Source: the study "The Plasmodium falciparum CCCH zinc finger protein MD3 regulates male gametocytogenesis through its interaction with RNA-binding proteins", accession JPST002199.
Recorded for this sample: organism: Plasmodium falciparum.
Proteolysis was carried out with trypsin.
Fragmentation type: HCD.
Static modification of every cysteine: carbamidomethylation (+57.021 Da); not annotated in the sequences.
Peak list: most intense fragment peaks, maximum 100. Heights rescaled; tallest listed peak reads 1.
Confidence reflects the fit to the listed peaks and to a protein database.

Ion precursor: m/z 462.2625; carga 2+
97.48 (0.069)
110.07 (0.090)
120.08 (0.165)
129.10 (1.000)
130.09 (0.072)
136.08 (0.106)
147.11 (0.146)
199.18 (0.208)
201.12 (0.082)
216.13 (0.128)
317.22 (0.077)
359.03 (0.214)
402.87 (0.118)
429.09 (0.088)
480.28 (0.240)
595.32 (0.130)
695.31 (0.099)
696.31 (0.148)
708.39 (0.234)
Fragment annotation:
- 129.10: y1-H2O
- 130.09: y1-NH3
- 136.08: immonium Y
- 147.11: y1
- 201.12: b2
- 480.28: y4
- 595.32: y5
Putative peptide: LSKDGYLK
Posterior probability: 0.55
Alternatives: SKIDYGLK (confidence 0.30)
Observed mass: 922.510 Da